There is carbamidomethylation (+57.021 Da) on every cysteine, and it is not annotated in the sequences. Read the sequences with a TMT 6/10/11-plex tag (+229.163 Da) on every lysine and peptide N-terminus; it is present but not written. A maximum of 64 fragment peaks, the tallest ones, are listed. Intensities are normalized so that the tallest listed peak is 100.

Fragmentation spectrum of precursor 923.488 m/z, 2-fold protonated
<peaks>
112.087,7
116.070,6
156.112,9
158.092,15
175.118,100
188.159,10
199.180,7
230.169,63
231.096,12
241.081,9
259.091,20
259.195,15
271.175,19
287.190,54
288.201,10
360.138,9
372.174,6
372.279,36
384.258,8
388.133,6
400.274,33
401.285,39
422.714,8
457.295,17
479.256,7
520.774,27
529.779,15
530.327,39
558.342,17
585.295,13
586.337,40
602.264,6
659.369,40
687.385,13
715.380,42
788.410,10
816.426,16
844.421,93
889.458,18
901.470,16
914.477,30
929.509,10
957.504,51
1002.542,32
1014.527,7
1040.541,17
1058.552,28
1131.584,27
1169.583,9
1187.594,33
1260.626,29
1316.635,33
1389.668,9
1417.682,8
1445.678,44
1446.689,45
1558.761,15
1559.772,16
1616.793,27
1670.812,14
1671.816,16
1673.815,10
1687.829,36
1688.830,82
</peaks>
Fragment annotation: 112.087 [immonium R-NH3] | 158.092 [y1-NH3] | 175.118 [y1] | 230.169 [intact tag] | 231.096 [int. TE] | 241.081 [int. EE-H2O] | 259.091 [int. EE] | 259.195 [a1] | 271.175 [y2-NH3] | 287.190 [b1] | 288.201 [y2] | 360.138 [int. TEE] | 372.174 [int. EEL] | 372.279 [a2] | 384.258 [y3-NH3] | 388.133 [int. EEE] | 400.274 [b2] | 401.285 [y3] | 457.295 [b3] | 530.327 [y4] | 558.342 [a4] | 586.337 [b4] | 659.369 [y5] | 687.385 [a5] | 715.380 [b5] | 788.410 [y6] | 816.426 [a6] | 844.421 [b6] | 889.458 [y7] | 914.477 [precursor-H2O²⁺] | 929.509 [a7] | 957.504 [b7] | 1002.542 [y8] | 1040.541 [b8-H2O] | 1058.552 [b8] | 1131.584 [y9] | 1169.583 [b9-H2O] | 1187.594 [b9] | 1260.626 [y10] | 1316.635 [b10] | 1389.668 [y11] | 1417.682 [a11] | 1445.678 [b11] | 1446.689 [y12] | 1558.761 [b12] | 1559.772 [y13]
Candidate: GLGEEELTEEELLR
Est. probability: 99%
Theoretical neutral mass: 1844.9570 Da
Explained intensity: 80%
Bond coverage: 13 of 13
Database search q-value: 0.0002
Precursor neutral mass: 1844.961 Da

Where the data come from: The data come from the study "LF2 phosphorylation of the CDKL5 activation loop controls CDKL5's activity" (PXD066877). The specimen is from Chlamydomonas reinhardtii. Experimental condition: method: TMT 6-plex, Q Exactive Plus. Enzymatic digestion was performed using trypsin. Tandem mass spectra were obtained by HCD.